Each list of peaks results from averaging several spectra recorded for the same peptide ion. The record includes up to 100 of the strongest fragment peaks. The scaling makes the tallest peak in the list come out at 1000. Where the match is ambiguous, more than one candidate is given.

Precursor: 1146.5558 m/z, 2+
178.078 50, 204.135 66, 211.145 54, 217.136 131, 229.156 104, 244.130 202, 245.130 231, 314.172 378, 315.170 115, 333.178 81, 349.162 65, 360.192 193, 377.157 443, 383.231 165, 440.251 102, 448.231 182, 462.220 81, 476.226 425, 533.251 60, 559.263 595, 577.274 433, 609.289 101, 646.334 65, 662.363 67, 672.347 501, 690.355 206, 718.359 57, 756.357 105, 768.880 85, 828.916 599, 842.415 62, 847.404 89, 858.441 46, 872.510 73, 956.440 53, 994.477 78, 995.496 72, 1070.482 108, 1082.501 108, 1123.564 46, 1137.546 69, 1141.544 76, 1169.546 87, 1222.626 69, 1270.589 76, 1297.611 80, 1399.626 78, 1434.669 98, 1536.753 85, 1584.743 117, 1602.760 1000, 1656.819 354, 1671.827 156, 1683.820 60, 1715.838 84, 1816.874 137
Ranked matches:
#1 E[-18.0106]QHVTIPAHQVNAEFFEEGK - 99%
Mods: cyclisation to pyroglutamate on E1
Calculated monoisotopic mass: 2291.0971 Da
Protein: Glutamine synthetase (glnA, P0A9C5)
Position in protein: 29-48
Fragment annotation:
y2: 204.135
y3: 333.178
y4: 462.220
y5: 609.289
y6: 756.357
y8: 956.440
y9: 1070.482
y10: 1169.546
y11: 1297.611
y12: 1434.669
y14: 1602.760
y15: 1715.838
y16: 1816.874
b3: 377.157
b4: 476.226
b5: 577.274
b6: 690.355
b8: 858.441
b9: 995.496
b10: 1123.564
b11: 1222.626
b14: 1536.753
b14 2+: 768.880
b15: 1683.820
b15 2+: 842.415
y3-H2O: 315.170
y14-H2O: 1584.743
b5-H2O: 559.263
b6-H2O: 672.347
a3: 349.162
a4: 448.231
a6: 662.363
precursor-H2O 2+: 1137.546
int(IP): 211.145
int(TIPA): 383.231

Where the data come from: Material from Escherichia coli was analysed. Fragmentation method: HCD.